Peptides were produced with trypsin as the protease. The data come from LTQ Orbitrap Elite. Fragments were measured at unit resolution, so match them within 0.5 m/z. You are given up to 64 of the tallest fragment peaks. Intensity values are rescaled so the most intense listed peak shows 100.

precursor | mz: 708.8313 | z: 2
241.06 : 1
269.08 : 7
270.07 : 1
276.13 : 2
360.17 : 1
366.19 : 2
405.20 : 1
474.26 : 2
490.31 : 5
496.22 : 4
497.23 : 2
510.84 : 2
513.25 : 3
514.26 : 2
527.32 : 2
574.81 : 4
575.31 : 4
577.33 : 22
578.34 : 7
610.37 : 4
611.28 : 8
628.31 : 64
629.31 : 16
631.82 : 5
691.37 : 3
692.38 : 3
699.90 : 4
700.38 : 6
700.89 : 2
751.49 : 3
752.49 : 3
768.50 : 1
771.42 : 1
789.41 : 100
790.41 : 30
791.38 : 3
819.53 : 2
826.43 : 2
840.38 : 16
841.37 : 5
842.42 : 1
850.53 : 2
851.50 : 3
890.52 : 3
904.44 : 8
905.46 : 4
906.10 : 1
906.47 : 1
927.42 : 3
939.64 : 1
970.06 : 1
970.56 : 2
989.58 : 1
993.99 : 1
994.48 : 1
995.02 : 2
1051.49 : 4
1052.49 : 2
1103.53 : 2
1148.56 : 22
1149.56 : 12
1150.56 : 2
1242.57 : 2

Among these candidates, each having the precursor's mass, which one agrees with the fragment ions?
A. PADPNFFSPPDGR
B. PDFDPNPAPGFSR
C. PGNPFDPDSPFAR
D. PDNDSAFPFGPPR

Answer: C
A count of matched b and y ions gives 3 for A, 3 for B, 16 for C and 1 for D.

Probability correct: 99%
Peaks accounted for: b3 (269.08) | y4 (490.31) | b5-NH3 (496.22) | b5-NH3 iso1 (497.23) | b5 (513.25) | y10^2 (574.81) | y5 (577.33) | y5 iso1 (578.34) | b6-H2O (610.37) | b6-NH3 (611.28) | b6 (628.31) | b6 iso1 (629.31) | y11^2 (631.82) | parent-H2O^2 (699.90) | y7 (789.41) | y7 iso1 (790.41) | b8 (840.38) | b8 iso1 (841.37) | y8 (904.44) | y8 iso1 (905.46) | b9 (927.42) | y9 (1051.49) | y9 iso1 (1052.49) | y10 (1148.56) | y10 iso1 (1149.56) | b12 (1242.57)